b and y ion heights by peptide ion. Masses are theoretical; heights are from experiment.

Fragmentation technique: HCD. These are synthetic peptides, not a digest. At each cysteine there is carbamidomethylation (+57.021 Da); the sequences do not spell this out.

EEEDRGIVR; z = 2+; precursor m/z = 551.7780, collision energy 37
```text
1. [175.119,814] y1
2. [259.092,138] b2
3. [274.187,200] y2
4. [300.701,999] y5^2+
5. [358.214,479] y6^2+
6. [387.271,62] y3
7. [415.188,49] b7^2+
8. [422.735,301] y7^2+
9. [444.293,421] y4
10. [487.257,377] y8^2+
11. [659.263,48] b5
12. [716.285,60] b6
13. [829.369,169] b7
14. [928.437,149] b8
```

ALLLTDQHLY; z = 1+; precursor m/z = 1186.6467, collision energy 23
```text
1. [298.213,12] b3
2. [411.297,13] b4
3. [432.224,153] y3
4. [512.344,8] b5
5. [560.283,134] y4
6. [627.371,16] b6
7. [675.310,68] y5
8. [755.430,81] b7
9. [776.357,111] y6
10. [889.441,74] y7
11. [892.489,499] b8
12. [1002.525,59] y8
13. [1005.573,999] b9
```

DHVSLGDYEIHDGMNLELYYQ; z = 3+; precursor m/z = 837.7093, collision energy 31
```text
1. [147.076,916] y1
2. [253.093,999] b2
3. [310.140,913] y2
4. [352.162,711] b3
5. [439.194,191] b4
6. [473.203,63] y3
7. [552.278,99] b5
8. [609.299,69] b6
9. [719.815,44] b13^2+
10. [724.326,113] b7
11. [785.336,101] b14^2+
12. [842.357,599] b15^2+
13. [887.389,68] b8
14. [898.899,256] b16^2+
15. [963.420,705] b17^2+
16. [1016.432,104] b9
17. [1019.962,176] b18^2+
18. [1101.494,29] b19^2+
19. [1129.516,107] b10
20. [1130.519,44] y9
21. [1245.546,45] y10
22. [1266.575,35] b11
23. [1381.602,50] b12
24. [1787.795,24] y14
```

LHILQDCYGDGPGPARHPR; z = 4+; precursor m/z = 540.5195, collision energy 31
```text
1. [137.082,27] y3^3+
2. [175.119,99] y1
3. [251.150,153] b2
4. [272.172,61] y2
5. [303.192,39] b5^2+
6. [315.511,15] y9^3+
7. [360.706,63] b6^2+
8. [364.234,175] b3
9. [367.214,11] y6^2+
10. [395.725,45] y7^2+
11. [409.231,21] y3
12. [427.215,22] y12^3+
13. [440.721,17] b7^2+
14. [444.252,85] y8^2+
15. [472.762,865] y9^2+
16. [477.318,101] b4
17. [530.276,232] y10^2+
18. [550.763,21] b9^2+
19. [558.786,999] y11^2+
20. [605.377,99] b5
21. [640.318,514] y12^2+
22. [720.404,112] b6
23. [777.847,42] y14^2+
24. [790.443,42] y7
25. [880.435,114] b7
```

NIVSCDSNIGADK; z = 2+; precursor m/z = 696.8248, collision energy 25
```text
1. [147.113,29] y1
2. [228.134,705] b2
3. [262.140,39] y2
4. [327.203,336] b3
5. [333.177,23] y3
6. [390.198,148] y4
7. [414.235,51] b4
8. [490.211,39] y9^2+
9. [503.282,48] y5
10. [533.727,44] y10^2+
11. [574.265,35] b5
12. [583.261,192] y11^2+
13. [617.325,20] y6
14. [639.803,19] y12^2+
15. [704.357,87] y7
16. [776.324,34] b7
17. [819.384,107] y8
18. [979.415,195] y9
19. [1003.451,21] b9
20. [1066.447,999] y10
21. [1165.515,966] y11
```

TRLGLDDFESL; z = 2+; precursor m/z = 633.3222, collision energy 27
```text
1. [132.102,223] y1
2. [219.134,770] y2
3. [258.156,48] b2
4. [328.690,5] b6^2+
5. [348.177,35] y3
6. [371.240,23] b3
7. [386.203,45] b7^2+
8. [428.262,11] b4
9. [459.738,76] b8^2+
10. [495.245,9] y4
11. [524.259,132] b9^2+
12. [541.346,88] b5
13. [567.775,145] b10^2+
14. [656.373,111] b6
15. [771.400,415] b7
16. [918.468,410] b8
17. [1008.488,15] y9
18. [1047.510,999] b9
19. [1134.543,191] b10
```

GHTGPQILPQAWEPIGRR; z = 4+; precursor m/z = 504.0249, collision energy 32
```text
1. [130.085,16] y3^3+
2. [175.119,53] y1
3. [195.088,11] b2
4. [289.638,37] b6^2+
5. [296.135,8] b3
6. [299.693,20] y5^2+
7. [346.180,35] b7^2+
8. [353.157,21] b4
9. [364.214,6] y6^2+
10. [402.722,8] b8^2+
11. [403.888,96] y10^3+
12. [457.254,20] y7^2+
13. [492.772,59] y8^2+
14. [556.802,73] y9^2+
15. [578.268,188] b6
16. [598.378,37] y5
17. [605.328,999] y10^2+
18. [661.870,70] y11^2+
19. [691.352,223] b7
20. [718.412,39] y12^2+
21. [727.421,7] y6
22. [804.436,24] b8
23. [984.537,11] y8
```

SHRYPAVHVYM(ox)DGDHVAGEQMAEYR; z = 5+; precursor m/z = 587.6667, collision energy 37
```text
1. [175.119,656] y1
2. [225.098,107] b2
3. [338.182,916] y2
4. [406.214,164] b7^2+
5. [467.225,527] y3
6. [474.744,656] b8^2+
7. [524.278,368] b9^2+
8. [538.262,999] y4
9. [544.263,111] b4
10. [594.599,195] b15^3+
11. [605.809,211] b10^2+
12. [651.300,156] b17^3+
13. [669.302,335] y5
14. [670.308,156] b18^3+
15. [712.353,141] b6
16. [713.322,116] b19^3+
17. [811.421,656] b7
18. [822.865,358] b14^2+
19. [823.367,320] b22^3+
20. [891.394,232] b15^2+
```